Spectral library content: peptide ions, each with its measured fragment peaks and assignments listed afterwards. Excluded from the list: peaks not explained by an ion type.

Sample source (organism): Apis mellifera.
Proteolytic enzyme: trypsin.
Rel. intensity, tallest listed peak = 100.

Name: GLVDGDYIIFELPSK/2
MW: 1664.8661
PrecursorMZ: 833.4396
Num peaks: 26
72.0814 80 immonium V
86.0972 42 immonium L/I
130.0877 9 y1-17
136.0763 39 immonium Y
143.1170 67 a2
147.1157 20 y1
171.1131 26 b2
216.1285 11 y2-18
234.1440 25 y2
270.1791 11 b3
313.1880 9 y3-18
331.1988 100 y3
332.1964 28 y3 iso1
385.2065 18 b4
390.2056 16 IFE internal
444.2814 33 y4
503.2841 15 IIFE internal
555.3064 13 y9(2+)
573.3224 17 y5
720.3871 45 y6
946.5274 23 y8
947.5190 8 y8 iso1
1109.6145 10 y9
1263.6832 10 y11-18
1281.6783 24 y11
1396.6790 24 y12
P(correct): 99%

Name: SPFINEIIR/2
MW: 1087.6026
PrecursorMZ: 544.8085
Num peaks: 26
70.0668 38 immonium P
86.0982 25 immonium L/I
102.0553 4 immonium E
120.0816 100 immonium F
121.0869 4 immonium F iso1
157.0983 39 a2
158.0997 8 a2 iso1
175.1235 36 y1
185.0920 25 b2
217.1345 33 PF-28 internal
228.1327 7 IN internal
244.0939 11 NE internal
245.1305 23 PF internal
271.1702 7 y2-17
288.2018 10 y2
314.1525 18 b3-18
332.1572 30 b3
339.1649 6 INE-18 internal
357.1735 14 INE internal
401.2857 8 y3
445.2496 16 b4
644.3740 43 y5
757.4501 45 y6
904.5171 59 y7
905.5068 4 y7 iso1
1001.5698 4 y8
P(correct): 99%

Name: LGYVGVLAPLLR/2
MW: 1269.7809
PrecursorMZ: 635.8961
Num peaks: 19
86.0973 19 immonium L/I
157.1058 10 y1-18
171.1177 17 b2
175.1169 15 y1
211.1405 3 PL internal
316.1551 8 b3-18
334.1775 37 b3
395.2626 2 LAPL internal
481.3291 5 y4-17
490.2752 2 b5
498.3422 9 y4
561.3431 9 a6
569.3852 16 y5
589.3337 3 b6
682.4624 38 y6
781.5281 18 y7
838.5561 100 y8
937.6461 15 y9
1157.6814 3 y11
P(correct): 99%